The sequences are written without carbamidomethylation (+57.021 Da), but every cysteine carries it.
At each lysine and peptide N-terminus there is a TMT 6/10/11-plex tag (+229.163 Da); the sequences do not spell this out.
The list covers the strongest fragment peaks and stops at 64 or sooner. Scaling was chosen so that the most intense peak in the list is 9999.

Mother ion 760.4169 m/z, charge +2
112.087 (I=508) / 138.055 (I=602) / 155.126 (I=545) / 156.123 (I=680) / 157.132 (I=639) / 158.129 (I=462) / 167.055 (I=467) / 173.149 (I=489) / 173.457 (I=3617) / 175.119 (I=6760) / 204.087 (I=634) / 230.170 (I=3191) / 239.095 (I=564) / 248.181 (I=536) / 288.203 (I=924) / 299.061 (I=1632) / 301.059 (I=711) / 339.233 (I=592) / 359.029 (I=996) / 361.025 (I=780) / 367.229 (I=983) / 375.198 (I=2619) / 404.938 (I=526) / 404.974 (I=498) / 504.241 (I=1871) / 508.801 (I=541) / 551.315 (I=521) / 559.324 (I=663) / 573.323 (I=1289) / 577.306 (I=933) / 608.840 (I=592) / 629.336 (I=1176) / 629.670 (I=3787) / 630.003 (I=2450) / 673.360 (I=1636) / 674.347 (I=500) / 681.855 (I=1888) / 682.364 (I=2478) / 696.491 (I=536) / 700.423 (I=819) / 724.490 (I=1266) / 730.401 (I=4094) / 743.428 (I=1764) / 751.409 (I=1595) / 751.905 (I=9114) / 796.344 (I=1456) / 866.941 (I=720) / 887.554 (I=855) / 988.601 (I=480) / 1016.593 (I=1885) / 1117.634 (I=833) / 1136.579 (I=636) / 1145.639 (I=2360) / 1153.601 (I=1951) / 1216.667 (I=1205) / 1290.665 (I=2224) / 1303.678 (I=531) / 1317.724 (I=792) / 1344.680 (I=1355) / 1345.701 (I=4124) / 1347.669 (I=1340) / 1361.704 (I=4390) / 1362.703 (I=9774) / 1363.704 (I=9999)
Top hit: HKYEEAER 0.99
Modified residues: only the fixed ones | Theoretical neutral mass: 1518.8196 Da | Error: -0.3 ppm | Share of listed intensity explained: 43% | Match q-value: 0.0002 | Protein match: Isoform 2 of Elongation factor 1-delta (EEF1D, P29692-2) | Protein positions: 18-25 | Neutral mass: 1518.819 Da | Order not shown by the fragments: none
Fragment assignments:
751.905  p-NH3(2+)
175.119  y(1)
1345.701  b(7)
230.170  whole tag
375.198  y(3)
1145.639  b(5)
1153.601  y(7)
1016.593  b(4)
504.241  y(4)
673.360  b(7)(2+)
751.409  p-H2O(2+)
796.344  y(6)
573.323  b(5)(2+)
724.490  b(2)
1216.667  b(6)
367.229  b(1)
577.306  y(7)(2+)
887.554  b(3)
1117.634  a(5)
1317.724  a(7)
1136.579  y(7)-NH3
339.233  a(1)
608.840  b(6)(2+)
508.801  b(4)(2+)
696.491  a(2)
112.087  Imm-R-NH3
988.601  a(4)

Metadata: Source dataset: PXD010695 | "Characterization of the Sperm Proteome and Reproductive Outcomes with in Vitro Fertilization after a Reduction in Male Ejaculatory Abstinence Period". Sample source (organism): Homo sapiens. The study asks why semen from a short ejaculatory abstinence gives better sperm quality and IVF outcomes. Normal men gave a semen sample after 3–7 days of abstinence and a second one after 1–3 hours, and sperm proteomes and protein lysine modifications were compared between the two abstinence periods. Sample conditions: material: sperm from semen; clinical group: normal. enzyme=trypsin. Setup: Orbitrap Fusion, HCD.